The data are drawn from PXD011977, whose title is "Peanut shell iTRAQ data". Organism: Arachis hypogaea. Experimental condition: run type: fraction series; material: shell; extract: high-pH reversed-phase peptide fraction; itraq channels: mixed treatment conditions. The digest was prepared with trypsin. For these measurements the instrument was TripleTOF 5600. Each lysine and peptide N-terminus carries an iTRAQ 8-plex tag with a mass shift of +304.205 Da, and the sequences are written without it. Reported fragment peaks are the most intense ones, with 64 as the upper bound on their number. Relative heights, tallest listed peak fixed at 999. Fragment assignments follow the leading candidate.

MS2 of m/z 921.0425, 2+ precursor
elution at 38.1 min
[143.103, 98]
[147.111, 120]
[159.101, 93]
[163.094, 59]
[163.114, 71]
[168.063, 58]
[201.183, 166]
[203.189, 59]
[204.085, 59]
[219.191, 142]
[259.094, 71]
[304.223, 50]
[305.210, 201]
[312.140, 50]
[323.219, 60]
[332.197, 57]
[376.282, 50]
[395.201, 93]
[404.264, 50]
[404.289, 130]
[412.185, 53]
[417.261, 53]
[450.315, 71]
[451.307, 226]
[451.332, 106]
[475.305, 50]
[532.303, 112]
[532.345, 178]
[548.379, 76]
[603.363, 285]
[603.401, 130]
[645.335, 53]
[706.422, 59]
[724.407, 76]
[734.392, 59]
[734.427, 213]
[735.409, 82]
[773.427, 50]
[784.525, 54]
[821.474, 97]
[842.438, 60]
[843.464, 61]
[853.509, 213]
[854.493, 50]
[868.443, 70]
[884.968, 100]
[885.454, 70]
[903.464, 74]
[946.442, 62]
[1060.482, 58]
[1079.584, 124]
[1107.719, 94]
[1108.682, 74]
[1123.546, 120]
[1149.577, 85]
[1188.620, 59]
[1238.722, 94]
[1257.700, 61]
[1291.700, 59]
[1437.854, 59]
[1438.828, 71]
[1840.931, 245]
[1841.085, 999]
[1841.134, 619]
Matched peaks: precursor (1841.13), b_4 (734.43), b_2 (532.35), b_1 (404.29), b_7 (1079.58), y_7 (1107.72), y_10 (1437.85), a_1 (376.28)
Interpretation: VQAMPTFVLVK (90%)
Mods: only the fixed ones
Chemical formula: C72[13C]14H145N19[15N]2O20S
Error: -21.8 ppm
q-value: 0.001
Measured neutral mass: 1840.070 Da
Order taken from the database: A3-M4, P5-F7, V8-K11